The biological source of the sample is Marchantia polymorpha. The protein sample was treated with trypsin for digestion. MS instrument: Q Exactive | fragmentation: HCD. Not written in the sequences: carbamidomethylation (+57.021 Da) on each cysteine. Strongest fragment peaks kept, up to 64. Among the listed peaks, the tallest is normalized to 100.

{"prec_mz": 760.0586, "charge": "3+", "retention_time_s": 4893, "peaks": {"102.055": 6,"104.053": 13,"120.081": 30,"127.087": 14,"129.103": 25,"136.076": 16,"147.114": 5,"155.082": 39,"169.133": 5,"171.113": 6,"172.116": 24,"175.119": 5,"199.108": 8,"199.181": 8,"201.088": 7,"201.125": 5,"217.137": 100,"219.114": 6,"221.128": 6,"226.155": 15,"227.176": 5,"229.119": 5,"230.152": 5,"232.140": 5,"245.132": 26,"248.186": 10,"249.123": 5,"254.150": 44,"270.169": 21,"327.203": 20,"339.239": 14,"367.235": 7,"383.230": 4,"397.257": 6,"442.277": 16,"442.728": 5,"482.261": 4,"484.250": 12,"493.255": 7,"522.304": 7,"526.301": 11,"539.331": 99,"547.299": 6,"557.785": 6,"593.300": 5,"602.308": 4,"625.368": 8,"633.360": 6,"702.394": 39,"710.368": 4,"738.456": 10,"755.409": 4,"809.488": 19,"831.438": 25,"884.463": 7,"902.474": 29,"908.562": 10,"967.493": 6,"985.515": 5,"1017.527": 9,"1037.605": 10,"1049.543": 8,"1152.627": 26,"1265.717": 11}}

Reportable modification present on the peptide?
No, none.

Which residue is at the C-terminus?
Arginine (R).

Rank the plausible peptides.
MIPTKPMTVETFAEYPPLGR, secure

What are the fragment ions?
175.119 -> y_1 | 232.140 -> y_2 | 442.277 -> y_4 | 539.331 -> y_5 | 270.169 -> y_5 2+ | 702.394 -> y_6 | 831.438 -> y_7 | 902.474 -> y_8 | 1049.543 -> y_9 | 1017.527 -> y_18 2+ | 245.132 -> b_2 | 522.304 -> y_5-NH3 | 884.463 -> y_8-H2O | 217.137 -> a_2 | 171.113 -> int(LG) | 199.108 -> int(PT) | 201.088 -> int(AE) | 201.125 -> int(TV) | 219.114 -> int(FA) | 221.128 -> int(TF-CO) | 226.155 -> int(KP) | 229.119 -> int(VE) | 230.152 -> int(TK) | 249.123 -> int(TF) | 327.203 -> int(PTK) | 102.055 -> imm(E) | 104.053 -> imm(M) | 120.081 -> imm(F) | 136.076 -> imm(Y)
Looks chimeric with: GPVIDEVALVEHLK/2 at m/z 759.93, with 147.114 -> y_1 | 155.082 -> b_2 | 254.150 -> b_3 | 367.235 -> b_4 | 397.257 -> y_3 | 482.261 -> b_5 | 526.301 -> y_4 | 625.368 -> y_5 | 710.368 -> b_7 | 738.456 -> y_6 | 809.488 -> y_7 | 908.562 -> y_8 | 1037.605 -> y_9 | 1152.627 -> y_10 | 1265.717 -> y_11